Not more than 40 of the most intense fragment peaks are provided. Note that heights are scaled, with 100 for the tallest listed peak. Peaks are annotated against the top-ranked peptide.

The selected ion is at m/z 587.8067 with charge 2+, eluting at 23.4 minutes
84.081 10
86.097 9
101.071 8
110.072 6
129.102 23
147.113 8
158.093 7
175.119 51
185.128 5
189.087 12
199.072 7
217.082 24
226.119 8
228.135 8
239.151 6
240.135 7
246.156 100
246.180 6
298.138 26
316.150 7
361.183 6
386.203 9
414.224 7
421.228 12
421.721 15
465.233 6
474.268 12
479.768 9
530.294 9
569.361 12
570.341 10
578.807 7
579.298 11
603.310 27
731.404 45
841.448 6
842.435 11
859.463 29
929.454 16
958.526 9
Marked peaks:
y1+ 175.119
y2+ 246.156
y3+ 361.183
y4+ 474.268
y5+ 603.310
y6+ 731.404
y7+ 859.463
y8+ 958.526
y8++ 479.768
y9++ 530.294
b2+ 217.082
b3+ 316.150
b8+ 929.454
b8++ 465.233
y1-NH3+ 158.093
y7-H2O+ 841.448
y7-NH3+ 842.435
y7-H2O++ 421.228
y7-NH3++ 421.721
b2-H2O+ 199.072
b3-H2O+ 298.138
a2+ 189.087
prec-H2O++ 578.807
prec-NH3++ 579.298
internal VQ 228.135
internal QKE 386.203
Imm-K-NH3 84.081
Imm-L/I 86.097
Imm-Q 101.071
Peptide matches:
1) DTVQKEIDAR	0.99
Modified residues: none
Chemical formula: C48H83N15O19
Error: -0.1 ppm
Intensity explained: 84%
Backbone bonds with an ion: 9 of 9
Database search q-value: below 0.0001
Observed mass: 1173.599 Da
Stretches of unproven order: none

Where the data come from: Sample: Burkholderia sp. H5.7(2011). Sample details: strain: SRS-46; genome: SAMN08567954; material: cells; treatment: uranyl nitrate; dose: 1000 µM uranium; time: 1 day; medium: 4 M medium with 0.04% yeast extract. For digestion, trypsin was used. Note that the instrument was Q Exactive.